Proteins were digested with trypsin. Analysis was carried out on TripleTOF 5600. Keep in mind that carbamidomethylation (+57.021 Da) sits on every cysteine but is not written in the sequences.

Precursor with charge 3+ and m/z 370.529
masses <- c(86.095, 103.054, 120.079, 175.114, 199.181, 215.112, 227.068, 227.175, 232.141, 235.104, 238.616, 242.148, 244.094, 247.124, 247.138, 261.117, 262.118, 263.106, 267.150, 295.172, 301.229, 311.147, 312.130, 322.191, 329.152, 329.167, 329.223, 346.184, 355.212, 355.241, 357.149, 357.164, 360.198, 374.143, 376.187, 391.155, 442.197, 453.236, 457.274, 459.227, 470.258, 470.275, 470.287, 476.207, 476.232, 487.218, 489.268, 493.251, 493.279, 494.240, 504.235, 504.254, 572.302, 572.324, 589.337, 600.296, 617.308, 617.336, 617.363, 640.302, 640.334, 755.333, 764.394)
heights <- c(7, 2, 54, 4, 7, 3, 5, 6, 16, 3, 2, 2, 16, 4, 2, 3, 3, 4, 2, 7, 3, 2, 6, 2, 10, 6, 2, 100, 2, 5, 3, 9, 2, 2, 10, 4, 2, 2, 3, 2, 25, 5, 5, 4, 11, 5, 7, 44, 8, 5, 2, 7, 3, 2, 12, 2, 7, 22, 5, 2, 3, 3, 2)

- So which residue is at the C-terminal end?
  The residue is arginine (R).

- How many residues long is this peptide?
  9 residues in total.

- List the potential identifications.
  LLQDFFNGR
Estimated probability: 99%

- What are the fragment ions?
  86.095 (imm L/I), 120.079 (imm F), 199.181 (a2), 215.112 (y2-NH3), 227.175 (b2), 232.141 (y2), 238.616 (y4-NH3++), 242.148 (internal-LQ), 244.094 (internal-QD), 262.118 (internal-FN), 329.152 (y3-NH3), 346.184 (y3), 453.236 (b4-NH3), 470.258 (b4), 476.232 (y4-NH3), 493.251 (y4), 589.337 (a5), 600.296 (b5-NH3), 617.336 (b5), 755.333 (y6), 764.394 (b6)

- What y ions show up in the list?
  y2, y3, y4 and y6.